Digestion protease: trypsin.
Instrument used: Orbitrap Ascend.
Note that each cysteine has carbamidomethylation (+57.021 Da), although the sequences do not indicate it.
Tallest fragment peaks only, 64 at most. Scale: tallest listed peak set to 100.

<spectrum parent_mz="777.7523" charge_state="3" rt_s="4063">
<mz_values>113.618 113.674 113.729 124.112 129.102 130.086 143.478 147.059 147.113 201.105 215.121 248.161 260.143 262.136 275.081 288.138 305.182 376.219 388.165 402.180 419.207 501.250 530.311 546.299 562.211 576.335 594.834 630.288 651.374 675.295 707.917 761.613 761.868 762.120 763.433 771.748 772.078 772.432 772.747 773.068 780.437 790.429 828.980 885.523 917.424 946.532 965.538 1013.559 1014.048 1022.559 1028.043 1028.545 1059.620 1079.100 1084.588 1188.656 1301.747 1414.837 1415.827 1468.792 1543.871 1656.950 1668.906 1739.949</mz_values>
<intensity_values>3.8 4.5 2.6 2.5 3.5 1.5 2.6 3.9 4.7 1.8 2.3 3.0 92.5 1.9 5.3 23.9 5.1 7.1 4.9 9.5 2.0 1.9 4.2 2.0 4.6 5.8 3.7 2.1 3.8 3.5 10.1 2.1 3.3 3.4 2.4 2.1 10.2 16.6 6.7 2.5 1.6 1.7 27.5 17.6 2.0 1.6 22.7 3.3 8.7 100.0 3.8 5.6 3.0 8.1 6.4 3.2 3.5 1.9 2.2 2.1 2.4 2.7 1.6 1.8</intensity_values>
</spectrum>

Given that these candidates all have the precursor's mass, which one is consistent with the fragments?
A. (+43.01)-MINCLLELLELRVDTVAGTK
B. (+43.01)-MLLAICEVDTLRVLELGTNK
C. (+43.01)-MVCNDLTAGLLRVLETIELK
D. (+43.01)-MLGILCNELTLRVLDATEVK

Answer: A ((+43.01)-MINCLLELLELRVDTVAGTK). Tally of matched b and y ions: 28 for A, 4 for B, 2 for C and 4 for D.

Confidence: probable, 85%
What each peak is: 129.102: y1-H2O+; 130.086: y1-NH3+; 147.059: a1+; 147.113: y1+; 248.161: y2+; 260.143: a2+; 275.081: internal-NC; 288.138: b2+; 305.182: y3+; 376.219: y4+; 388.165: internal-INC; 402.180: b3+; 501.250: internal-INCL; 530.311: y10++; 562.211: b4+; 576.335: y6+; 594.834: y11++; 651.374: y12++; 675.295: b5+; 707.917: y13++; 763.433: y14-H2O++; 771.748: prec-H2O+++; 772.078: prec-NH3+++; 772.432: y14++; 790.429: y8+; 828.980: y15++; 885.523: y16++; 917.424: b7+; 946.532: y9+; 965.538: y17++; 1013.559: y18-H2O++; 1022.559: y18++; 1059.620: y10+; 1079.100: y19++; 1188.656: y11+; 1301.747: y12+; 1414.837: y13+; 1543.871: y14+; 1656.950: y15+